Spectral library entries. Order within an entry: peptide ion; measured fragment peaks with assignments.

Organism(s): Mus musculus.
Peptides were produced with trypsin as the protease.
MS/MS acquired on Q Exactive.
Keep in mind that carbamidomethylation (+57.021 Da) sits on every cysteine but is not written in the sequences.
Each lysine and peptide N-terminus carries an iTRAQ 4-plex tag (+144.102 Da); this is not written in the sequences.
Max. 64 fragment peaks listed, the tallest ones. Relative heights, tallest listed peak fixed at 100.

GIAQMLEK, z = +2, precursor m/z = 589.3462
110.071 25
120.081 17
133.043 7
136.076 19
145.108 100 intact tag
145.114 9
158.092 12
163.119 12
174.135 8 a(1)
175.119 45
185.092 7
202.130 26 b(1)
230.198 12
258.193 26
264.183 26
276.150 17
287.220 17 a(2)
288.203 7
291.215 62 y(1)
292.178 70
315.215 23 b(2)
347.187 17
348.236 9
351.215 7
361.200 15
363.199 7
375.217 15
379.209 81
386.252 24 b(3)
402.246 11 y(2)-H2O
405.261 18
420.257 20 y(2)
432.277 15
446.253 25
448.268 11
458.249 18
460.271 25
462.265 7
474.288 14
475.280 7
476.263 37
514.311 28 b(4)
533.341 18 y(3)
561.354 69
571.337 12
603.330 10
630.382 8
645.353 11 b(5)
658.376 10
664.383 19 y(4)
729.453 8
756.353 8
757.448 11
758.447 14
775.414 9 y(5)-NH3
792.443 10 y(5)
794.415 9
795.420 10
863.477 18 y(6)
919.416 18
920.505 10
1032.491 22
1033.590 32
1034.574 11
Confidence in the match: secure, 99%

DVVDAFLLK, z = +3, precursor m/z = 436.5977
100.112 6
100.743 2
102.055 3
103.054 2
104.614 2
105.307 2
109.504 2
110.071 11
120.081 100 imm(F)
129.054 4
135.820 3
136.076 18
143.574 3
145.109 15 intact tag
154.047 9
155.082 3
158.056 3
158.093 5
163.119 4
166.086 7
175.119 31
178.212 10
181.097 5
181.352 3
186.113 5
197.128 4
199.181 6
210.950 3
227.103 5
233.165 5
260.136 27 b(1)
263.103 5
264.195 8
274.152 4
291.215 78 y(1)
301.198 5
322.187 8
331.210 12 a(2)
359.205 22 b(2)
404.299 83 y(2)
408.180 5
408.237 5
430.247 5
430.278 13 a(3)
432.930 4
458.272 20 b(3)
464.303 4
465.304 4
473.288 4
475.289 4
493.297 5
517.384 21 y(3)
522.231 9
532.272 5
545.305 9 a(4)
571.296 4
573.301 82 b(4)
635.497 3
644.337 44 b(5)
672.411 5
673.932 4
744.444 10
771.090 5
Confidence in the match: secure, 99%

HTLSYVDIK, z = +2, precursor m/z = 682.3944
110.071 31 imm(H)
136.076 8 imm(Y)
145.109 47 intact tag
163.119 7
175.119 21
179.064 17
181.069 7
188.151 10
195.087 4
201.124 5 int LS
215.138 5 int TL
216.146 19
223.108 5 int SY-CO
228.182 9
230.197 5
239.114 10
251.102 5 int SY
258.193 9
274.152 5
277.144 4
282.168 6 b(1)
290.145 13
291.214 100 y(1)
301.199 6
305.140 6
315.214 9
339.166 4
352.142 23
366.139 7
378.246 31
383.215 8 b(2)
388.267 4
404.299 97 y(2)
414.247 7
416.262 5
432.258 7
444.257 11
452.163 30
454.278 12
465.197 4 int SYVD
465.279 5
491.331 12
519.326 21 y(3)
565.320 10 b(4)-H2O
567.363 7
583.333 5 b(4)
594.214 5
604.416 10
618.396 9 y(4)
680.446 4
699.392 4
728.387 6 b(5)-H2O
761.379 17
781.457 8 y(5)
798.375 4
816.388 9
868.489 14 y(6)
921.536 5
960.491 6 b(7)
981.574 7 y(7)
1050.581 6
1082.621 8 y(8)
1201.673 7
1219.687 15
Confidence in the match: secure, 99%